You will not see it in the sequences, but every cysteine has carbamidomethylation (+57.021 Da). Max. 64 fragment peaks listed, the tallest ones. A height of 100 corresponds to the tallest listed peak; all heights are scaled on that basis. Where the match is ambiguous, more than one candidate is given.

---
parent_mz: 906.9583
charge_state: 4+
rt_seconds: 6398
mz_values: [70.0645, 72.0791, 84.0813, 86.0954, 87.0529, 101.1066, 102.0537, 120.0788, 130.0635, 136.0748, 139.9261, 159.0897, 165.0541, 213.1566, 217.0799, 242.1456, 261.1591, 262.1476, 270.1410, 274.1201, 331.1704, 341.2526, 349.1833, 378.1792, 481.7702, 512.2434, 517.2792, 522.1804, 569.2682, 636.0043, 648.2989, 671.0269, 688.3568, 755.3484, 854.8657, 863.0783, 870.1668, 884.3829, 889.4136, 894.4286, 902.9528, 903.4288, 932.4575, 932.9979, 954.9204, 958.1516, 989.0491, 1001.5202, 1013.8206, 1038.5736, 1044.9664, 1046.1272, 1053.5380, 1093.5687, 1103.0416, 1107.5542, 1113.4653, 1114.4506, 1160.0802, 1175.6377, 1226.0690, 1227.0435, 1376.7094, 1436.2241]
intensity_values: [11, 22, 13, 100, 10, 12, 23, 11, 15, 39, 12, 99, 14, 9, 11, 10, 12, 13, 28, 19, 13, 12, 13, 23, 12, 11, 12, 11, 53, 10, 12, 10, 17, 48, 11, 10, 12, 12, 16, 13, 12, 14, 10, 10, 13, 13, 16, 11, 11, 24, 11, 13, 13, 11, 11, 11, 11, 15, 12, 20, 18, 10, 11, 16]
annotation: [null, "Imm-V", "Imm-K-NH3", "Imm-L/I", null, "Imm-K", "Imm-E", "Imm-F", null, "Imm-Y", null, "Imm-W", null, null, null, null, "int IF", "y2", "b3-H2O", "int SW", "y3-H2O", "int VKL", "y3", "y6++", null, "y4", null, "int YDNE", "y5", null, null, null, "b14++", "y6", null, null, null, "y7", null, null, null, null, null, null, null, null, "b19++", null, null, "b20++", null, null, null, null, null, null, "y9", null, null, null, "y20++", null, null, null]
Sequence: SSIFDAKAGIALNSNFVKLVSWYDNEWGYSSR
Estimated confidence: 0.90
Modifications: none
Precursor error: +9.8 ppm
Explained intensity: 60%
Source protein: Glyceraldehyde-3-phosphate dehydrogenase (L484_006727, W9RTC6)
Position in protein: 297-328

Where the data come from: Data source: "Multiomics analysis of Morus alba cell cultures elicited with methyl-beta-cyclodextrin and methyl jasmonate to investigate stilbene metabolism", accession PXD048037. The sample under study is from Morus alba. Sample conditions: material: suspension culture cells; extract: total protein, phenol extraction, tryptic digest; time: 72 h. The digest was prepared with trypsin. MS2 spectra: CID, acquired on 6550 iFunnel Q-TOF LC/MS.